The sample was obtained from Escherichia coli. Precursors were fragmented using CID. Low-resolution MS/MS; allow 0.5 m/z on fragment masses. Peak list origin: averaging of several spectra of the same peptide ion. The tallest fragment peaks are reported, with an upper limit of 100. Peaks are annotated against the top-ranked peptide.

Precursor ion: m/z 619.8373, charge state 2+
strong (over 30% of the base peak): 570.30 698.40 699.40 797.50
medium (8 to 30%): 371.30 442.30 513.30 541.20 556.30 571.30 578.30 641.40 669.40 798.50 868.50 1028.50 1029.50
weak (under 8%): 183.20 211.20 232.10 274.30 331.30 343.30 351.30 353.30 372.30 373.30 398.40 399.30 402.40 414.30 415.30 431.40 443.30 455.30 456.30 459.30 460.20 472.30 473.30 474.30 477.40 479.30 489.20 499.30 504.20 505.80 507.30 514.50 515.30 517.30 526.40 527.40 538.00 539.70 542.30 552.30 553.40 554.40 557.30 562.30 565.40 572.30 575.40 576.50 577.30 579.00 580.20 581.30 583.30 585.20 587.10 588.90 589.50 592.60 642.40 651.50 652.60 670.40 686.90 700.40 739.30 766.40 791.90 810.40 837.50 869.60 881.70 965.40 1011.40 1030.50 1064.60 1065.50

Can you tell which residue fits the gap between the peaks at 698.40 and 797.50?
A difference of 99.10 is observed; it matches valine (V), residue mass 99.07.

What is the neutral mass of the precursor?
1237.660 Da, obtained as 2 × (m/z − 1.00728).

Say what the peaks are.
{"570.30": "y5", "641.40": "y6 +A", "698.40": "y7 +G", "797.50": "y8 +V", "399.30": "y8(2+)", "868.50": "y9 +A", "1028.50": "y10 +C[Carbamidomethyl]", "371.30": "b3 +PLC[Carbamidomethyl]", "442.30": "b4 +A", "541.20": "b5 +V", "669.40": "b7 +GA", "414.30": "a4", "513.30": "a5", "372.30": "b3 13C", "443.30": "b4 13C", "542.30": "b5 13C", "571.30": "y5 13C", "642.40": "y6 13C", "670.40": "b7 13C", "699.40": "y7 13C", "798.50": "y8 13C", "869.60": "y9 13C", "1029.50": "y10 13C"}

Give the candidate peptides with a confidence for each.
PLC[Carbamidomethyl]AVGAPAQVR (prob. 99%)

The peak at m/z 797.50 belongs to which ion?
m/z 797.50 is assigned as y8, that is, the last 8 residues (VGAPAQVR), charge 1+.